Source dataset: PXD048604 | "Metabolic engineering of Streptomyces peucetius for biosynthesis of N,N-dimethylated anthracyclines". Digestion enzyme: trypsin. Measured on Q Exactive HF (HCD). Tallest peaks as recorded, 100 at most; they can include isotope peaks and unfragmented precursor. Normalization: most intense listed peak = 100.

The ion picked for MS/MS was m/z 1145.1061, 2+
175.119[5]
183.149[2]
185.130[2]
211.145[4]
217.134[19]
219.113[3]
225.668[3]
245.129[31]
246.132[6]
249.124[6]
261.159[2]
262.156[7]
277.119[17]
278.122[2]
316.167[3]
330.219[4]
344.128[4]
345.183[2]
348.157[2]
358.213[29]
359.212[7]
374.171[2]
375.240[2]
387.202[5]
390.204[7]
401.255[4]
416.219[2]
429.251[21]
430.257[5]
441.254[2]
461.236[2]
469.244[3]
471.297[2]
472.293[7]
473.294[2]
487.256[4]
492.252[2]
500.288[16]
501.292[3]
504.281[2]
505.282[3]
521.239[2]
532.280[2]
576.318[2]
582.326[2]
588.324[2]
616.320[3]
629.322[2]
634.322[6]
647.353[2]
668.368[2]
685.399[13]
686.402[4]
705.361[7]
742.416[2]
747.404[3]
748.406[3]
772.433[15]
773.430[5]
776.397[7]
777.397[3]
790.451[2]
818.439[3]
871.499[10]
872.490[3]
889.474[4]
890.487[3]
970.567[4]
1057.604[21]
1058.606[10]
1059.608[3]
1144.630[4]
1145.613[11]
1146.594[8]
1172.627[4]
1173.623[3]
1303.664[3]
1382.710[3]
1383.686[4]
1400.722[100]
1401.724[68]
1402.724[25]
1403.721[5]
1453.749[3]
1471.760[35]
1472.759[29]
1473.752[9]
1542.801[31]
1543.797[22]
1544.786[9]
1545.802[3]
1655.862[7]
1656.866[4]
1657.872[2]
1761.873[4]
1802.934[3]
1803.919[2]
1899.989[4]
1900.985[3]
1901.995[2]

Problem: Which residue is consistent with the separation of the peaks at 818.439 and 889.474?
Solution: Between the peaks lies a gap of 71.035, matching alanine (A), for which the residue mass is 71.037.

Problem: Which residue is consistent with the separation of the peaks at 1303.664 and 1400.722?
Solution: The peaks are 97.058 apart, matching proline (P) with residue mass 97.053.

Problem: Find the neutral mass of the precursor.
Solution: 2288.198 Da. Working: subtract the proton mass 1.00728 from the m/z, then multiply by 2.

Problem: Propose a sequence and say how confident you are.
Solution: FELPFLAAPMDSVVSPQTAIR [0.99]

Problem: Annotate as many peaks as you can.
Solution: [(175.119, "y1"), (685.399, "y6"), (772.433, "y7"), (871.499, "y8"), (970.567, "y9"), (1057.604, "y10"), (1172.627, "y11"), (1303.664, "y12"), (1400.722, "y13"), (1471.760, "y14"), (1542.801, "y15"), (1655.862, "y16"), (1802.934, "y17"), (1899.989, "y18"), (277.119, "b2"), (390.204, "b3"), (487.256, "b4"), (634.322, "b5"), (747.404, "b6"), (818.439, "b7"), (889.474, "b8"), (668.368, "y6-NH3"), (1382.710, "y13-H2O"), (1383.686, "y13-NH3"), (1453.749, "y14-H2O"), (469.244, "b4-H2O"), (616.320, "b5-H2O"), (249.124, "a2"), (790.451, "a7"), (183.149, "int. LP-CO"), (185.130, "int. LA"), (211.145, "int. LP"), (217.134, "int. PF-CO"), (245.129, "int. PF"), (261.159, "int. FL"), (344.128, "int. PMD"), (358.213, "int. LPF"), (429.251, "int. PFLA"), (471.297, "int. LPFL"), (500.288, "int. PFLAA"), (246.132, "int. PF M+1"), (278.122, "b2 M+1"), (430.257, "int. PFLA M+1"), (501.292, "int. PFLAA M+1"), (686.402, "y6 M+1"), (773.430, "y7 M+1"), (1058.606, "y10 M+1"), (1059.608, "y10 M+2"), (1173.623, "y11 M+1"), (1401.724, "y13 M+1"), (1402.724, "y13 M+2"), (1403.721, "y13 M+3"), (1472.759, "y14 M+1"), (1473.752, "y14 M+2"), (1543.797, "y15 M+1"), (1656.866, "y16 M+1"), (1657.872, "y16 M+2"), (1900.985, "y18 M+1"), (1901.995, "y18 M+2")]

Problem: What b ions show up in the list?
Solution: b2, b3, b4, b5, b6, b7 and b8.

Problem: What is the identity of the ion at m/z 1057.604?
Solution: The peak at m/z 1057.604 is the ion y10, which here means the last 10 residues (SVVSPQTAIR), charge 1+.

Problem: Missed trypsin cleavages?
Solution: None.